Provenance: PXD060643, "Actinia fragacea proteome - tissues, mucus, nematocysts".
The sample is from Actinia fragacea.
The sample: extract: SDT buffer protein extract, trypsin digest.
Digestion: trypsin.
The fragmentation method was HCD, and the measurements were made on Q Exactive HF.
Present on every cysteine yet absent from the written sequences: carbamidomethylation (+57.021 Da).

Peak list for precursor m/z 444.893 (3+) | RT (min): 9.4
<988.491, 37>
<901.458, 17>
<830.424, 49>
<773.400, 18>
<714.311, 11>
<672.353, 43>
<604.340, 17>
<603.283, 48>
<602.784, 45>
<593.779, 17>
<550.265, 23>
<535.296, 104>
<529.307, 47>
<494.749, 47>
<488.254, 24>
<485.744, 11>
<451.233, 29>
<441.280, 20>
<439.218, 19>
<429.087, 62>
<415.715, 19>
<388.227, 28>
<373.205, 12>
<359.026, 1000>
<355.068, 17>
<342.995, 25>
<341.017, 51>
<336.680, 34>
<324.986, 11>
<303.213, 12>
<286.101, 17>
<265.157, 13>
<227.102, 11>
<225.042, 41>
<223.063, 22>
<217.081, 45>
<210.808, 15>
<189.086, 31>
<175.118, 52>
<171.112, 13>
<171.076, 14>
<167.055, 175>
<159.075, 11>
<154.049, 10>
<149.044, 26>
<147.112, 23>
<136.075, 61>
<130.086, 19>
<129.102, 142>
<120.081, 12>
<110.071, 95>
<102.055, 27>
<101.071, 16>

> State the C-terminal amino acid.
It is arginine (R).

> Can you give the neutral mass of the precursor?
Evaluating 3 × (m/z − 1.00728) gives 1331.657 Da.

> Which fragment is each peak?
y1 at 175.118 | y3 at 388.227 | y4 at 535.296 | y5 at 672.353 | y5^2+ at 336.680 | y6 at 773.400 | y7 at 830.424 | y7^2+ at 415.715 | y8 at 901.458 | y8^2+ at 451.233 | y9 at 988.491 | y9^2+ at 494.749 | y11^2+ at 602.784 | y9-18^2+ at 485.744 | y10-18^2+ at 550.265 | y11-18^2+ at 593.779 | prec-17^3+ at 439.218 | immonium E at 102.055 | immonium H at 110.071 | immonium F at 120.081 | y11^2+ isotope at 603.283

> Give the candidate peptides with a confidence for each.
KSESAGTHFNVR
Confidence: 0.99

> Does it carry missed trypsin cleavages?
Yes, 1: after K1.

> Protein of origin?
N-acetylgalactosamine kinase-like (LOC116295842, A0A6P8HWA6, Actinia tenebrosa), residues 254 to 265.